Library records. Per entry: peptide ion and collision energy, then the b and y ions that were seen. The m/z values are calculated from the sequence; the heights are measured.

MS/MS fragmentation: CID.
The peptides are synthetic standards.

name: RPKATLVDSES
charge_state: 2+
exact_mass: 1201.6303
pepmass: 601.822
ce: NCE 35
moz: [549.301, 523.772, 441.264, 766.493, 254.161, 881.520, 949.484, 536.220, 382.256, 437.151, 968.552, 475.245, 667.425, 322.124, 383.750, 821.389, 235.092, 554.341, 649.304, 1097.595, 277.674]
intensity: [100, 70, 41, 39, 36, 26, 25, 16, 14, 11, 9, 7, 7, 5, 3, 3, 2, 2, 2, 2, 1]
assignment: ["b10(2+)", "y10(2+)", "b8(2+)", "b7", "b2", "b8", "y9", "y5", "b3", "y4", "b9", "y9(2+)", "b6", "y3", "b7(2+)", "y8", "y2", "b5", "y6", "b10", "b5(2+)"]

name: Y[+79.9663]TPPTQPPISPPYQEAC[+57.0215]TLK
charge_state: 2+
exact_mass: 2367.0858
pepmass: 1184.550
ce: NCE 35
moz: [1600.804, 768.296, 1206.582, 1293.614, 1162.518, 1075.486, 752.379, 800.906, 442.137, 865.349, 1109.530, 1063.035, 1503.751, 592.312, 849.413, 521.275, 640.238, 721.355, 963.985, 1519.687, 1776.788, 1847.825, 864.935]
intensity: [100, 86, 53, 45, 41, 23, 9, 9, 6, 6, 6, 4, 4, 3, 3, 2, 2, 2, 2, 2, 2, 2, 1]
assignment: ["y14", "b6", "y10", "y11", "b10", "b9", "y13(2+)", "y14(2+)", "b3", "b7", "y9", "y19(2+)", "y13", "y5", "y7", "y4", "b5", "y6", "y17(2+)", "b13", "b15", "b16", "y15(2+)"]

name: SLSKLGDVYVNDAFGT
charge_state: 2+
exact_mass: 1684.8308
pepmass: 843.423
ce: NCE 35
moz: [800.451, 783.894, 886.394, 646.330, 1062.583, 963.515, 755.383, 723.331, 624.262, 743.365, 1362.690, 799.907, 701.383, 1176.626, 1291.653, 529.334, 985.463, 1157.511, 586.356, 699.849, 1270.595, 681.849, 1509.758, 416.250, 1100.490, 324.155, 395.193, 510.219, 588.817, 1485.722, 288.155]
intensity: [100, 94, 66, 50, 48, 37, 35, 24, 23, 23, 22, 20, 16, 15, 14, 10, 10, 9, 8, 6, 6, 5, 5, 4, 4, 3, 3, 3, 3, 2, 1]
assignment: ["b8", "b15(2+)", "y8", "b12(2+)", "b10", "b9", "b14(2+)", "y7", "y6", "y14(2+)", "b13", "y15(2+)", "b7", "b11", "b12", "b5", "y9", "y11", "b6", "y13(2+)", "y12", "b13(2+)", "b14", "b4", "y10", "y3", "y4", "y5", "b11(2+)", "y14", "b3"]

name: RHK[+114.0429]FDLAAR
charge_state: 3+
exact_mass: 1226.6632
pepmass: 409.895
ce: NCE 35
moz: [399.704, 545.304, 430.277, 467.759, 342.190, 317.193, 294.167, 692.373, 268.656, 456.246, 536.305, 246.156, 175.119, 491.764, 527.283, 346.690, 215.642, 147.587, 798.401, 683.374, 934.510]
intensity: [100, 97, 87, 76, 71, 70, 56, 35, 32, 31, 23, 17, 11, 11, 10, 9, 6, 4, 3, 2, 2]
assignment: ["b5(2+)", "y5", "y4", "y7(2+)", "b4(2+)", "y3", "b2", "y6", "b3(2+)", "b6(2+)", "b3", "y2", "y1", "b7(2+)", "b8(2+)", "y6(2+)", "y4(2+)", "b2(2+)", "b5", "b4", "y7"]

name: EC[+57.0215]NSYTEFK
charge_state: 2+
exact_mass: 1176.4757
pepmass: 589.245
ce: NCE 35
moz: [524.271, 687.335, 888.410, 294.181, 774.367, 423.224, 444.709, 290.081, 884.309, 654.219, 1031.377]
intensity: [100, 59, 39, 34, 32, 27, 7, 4, 3, 2, 1]
assignment: ["y4", "y5", "y7", "y2", "y6", "y3", "y7(2+)", "b2", "b7", "b5", "b8"]

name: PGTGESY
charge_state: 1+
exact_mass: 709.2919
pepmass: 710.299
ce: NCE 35
moz: [442.193, 529.225, 556.225, 313.151, 256.129, 613.246, 269.113, 398.156, 455.177]
intensity: [100, 61, 17, 16, 15, 14, 13, 3, 2]
assignment: ["b5", "b6", "y5", "b4", "b3", "y6", "y2", "y3", "y4"]

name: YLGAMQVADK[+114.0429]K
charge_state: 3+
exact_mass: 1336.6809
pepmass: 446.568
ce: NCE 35
moz: [531.274, 575.315, 277.155, 664.312, 504.278, 674.383, 288.161, 389.251, 763.381, 337.695, 536.254, 587.816, 195.129, 467.245, 405.213, 949.445, 334.176, 401.725, 502.763, 802.442]
intensity: [100, 41, 23, 21, 20, 15, 8, 8, 8, 7, 7, 7, 6, 5, 3, 3, 2, 2, 2, 1]
assignment: ["y9(2+)", "y4", "b2", "b6", "y3", "y5", "y4(2+)", "y2", "b7", "y5(2+)", "b5", "y10(2+)", "y2(2+)", "y7(2+)", "b4", "b9", "b3", "y6(2+)", "y8(2+)", "y6"]

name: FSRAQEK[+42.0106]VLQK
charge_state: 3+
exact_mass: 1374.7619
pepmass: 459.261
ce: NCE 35
moz: [614.854, 487.324, 445.230, 388.255, 494.764, 571.338, 657.429, 551.306, 590.305, 786.472, 147.113, 275.171, 360.177, 719.347, 329.218, 391.209, 393.740, 988.521, 235.108, 244.166, 295.656, 889.453, 231.627, 493.287, 1101.605]
intensity: [100, 40, 34, 31, 26, 17, 17, 14, 11, 9, 8, 7, 7, 7, 6, 5, 4, 4, 3, 3, 3, 3, 2, 2, 1]
assignment: ["y10(2+)", "y4", "b7(2+)", "y3", "b8(2+)", "y9(2+)", "y5", "b9(2+)", "b5", "y6", "y1", "y2", "b6(2+)", "b6", "y5(2+)", "b3", "y6(2+)", "b8", "b2", "y4(2+)", "b5(2+)", "b7", "b4(2+)", "y8(2+)", "b9"]

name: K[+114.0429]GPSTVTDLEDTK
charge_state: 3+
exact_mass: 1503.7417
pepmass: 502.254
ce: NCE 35
moz: [411.198, 484.251, 821.389, 492.230, 684.367, 720.341, 450.725, 393.211, 342.687, 605.314, 585.299, 248.160, 460.732, 629.302, 360.674, 571.788, 363.187, 631.809, 679.825, 603.298, 785.415, 300.167, 303.161, 900.442, 246.619, 554.772]
intensity: [100, 82, 63, 46, 46, 42, 41, 32, 27, 24, 23, 19, 14, 14, 13, 13, 9, 7, 7, 6, 6, 4, 3, 3, 2, 2]
assignment: ["y7(2+)", "b4", "y7", "y4", "b6", "y6", "b8(2+)", "b7(2+)", "b6(2+)", "y5", "b5", "y2", "y8(2+)", "b11(2+)", "y6(2+)", "b10(2+)", "y3", "y12(2+)", "b12(2+)", "y11(2+)", "b7", "b2", "y5(2+)", "b8", "y4(2+)", "y10(2+)"]

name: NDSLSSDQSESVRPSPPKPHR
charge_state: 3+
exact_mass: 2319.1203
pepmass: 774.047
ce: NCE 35
moz: [945.974, 1046.032, 902.458, 1002.516, 801.429, 858.942, 737.400, 536.312, 629.362, 731.431, 1073.512, 719.284, 751.840, 317.109, 430.193, 517.225, 915.516, 230.077, 458.262, 604.257, 693.884, 703.313, 1004.982, 366.219, 585.846, 634.378, 847.343, 956.456]
intensity: [100, 35, 31, 27, 17, 16, 10, 9, 8, 6, 5, 4, 4, 3, 3, 3, 3, 2, 2, 2, 2, 2, 2, 1, 1, 1, 1, 1]
assignment: ["y17(2+)", "y19(2+)", "y16(2+)", "y18(2+)", "y14(2+)", "y15(2+)", "y13(2+)", "y9(2+)", "y11(2+)", "y6", "b20(2+)", "b7", "b14(2+)", "b3", "b4", "b5", "y8", "b2", "y8(2+)", "b6", "y12(2+)", "b13(2+)", "b19(2+)", "y6(2+)", "y10(2+)", "y5", "b8", "b18(2+)"]

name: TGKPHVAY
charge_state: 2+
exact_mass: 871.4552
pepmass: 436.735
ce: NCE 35
moz: [346.198, 620.352, 253.118, 310.679, 586.298, 182.081, 691.389, 521.283, 159.076, 287.171, 352.187, 357.700, 386.211, 714.393, 771.415, 489.246]
intensity: [100, 37, 26, 23, 23, 19, 16, 15, 4, 4, 4, 4, 4, 4, 2, 1]
assignment: ["b7(2+)", "b6", "y2", "b6(2+)", "y5", "y1", "b7", "b5", "b2", "b3", "y3", "y6(2+)", "y7(2+)", "y6", "y7", "y4"]